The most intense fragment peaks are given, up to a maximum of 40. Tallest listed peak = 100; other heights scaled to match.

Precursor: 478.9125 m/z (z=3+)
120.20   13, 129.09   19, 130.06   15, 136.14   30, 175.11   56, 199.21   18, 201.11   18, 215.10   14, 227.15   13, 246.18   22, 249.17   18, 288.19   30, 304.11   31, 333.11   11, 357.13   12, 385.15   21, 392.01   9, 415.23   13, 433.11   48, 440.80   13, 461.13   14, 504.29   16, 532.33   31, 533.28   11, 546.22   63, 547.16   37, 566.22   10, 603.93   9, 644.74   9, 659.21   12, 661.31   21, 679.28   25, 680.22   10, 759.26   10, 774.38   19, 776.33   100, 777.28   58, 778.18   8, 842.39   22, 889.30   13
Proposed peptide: REVFEDILEER
ID confidence: 99%
PTMs: none
Elemental formula: C62H99N17O22
Precursor error: +0.4 ppm
Intensity explained: 61%
Bond coverage: 8 of 10
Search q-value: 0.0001
Order not shown by the fragments: R1-V3
Ions assigned:
  175.11 y1 +R
  304.11 y2 +E
  433.11 y3 +E
  546.22 y4 +L
  659.21 y5 +I
  774.38 y6 +D
  385.15 b3 +REV
  532.33 b4 +F
  661.31 b5 +E
  776.33 b6 +D
  889.30 b7 +I
  759.26 b6-NH3
  129.09 a1
  357.13 a3
  504.29 a4
  566.22 b9(2+) or y9-H2O(2+)
  120.20 imm F
  533.28 b4 iso1
  777.28 b6 iso1

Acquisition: Source organism: Xenopus laevis. Sample details: material: egg extract; extract: biotinylated H3.3 N-terminal tail peptide pull-down, streptavidin beads. The digestion used trypsin. Instrument and fragmentation method: Orbitrap Fusion, HCD. Low-resolution MS/MS; allow 0.5 m/z on fragment masses.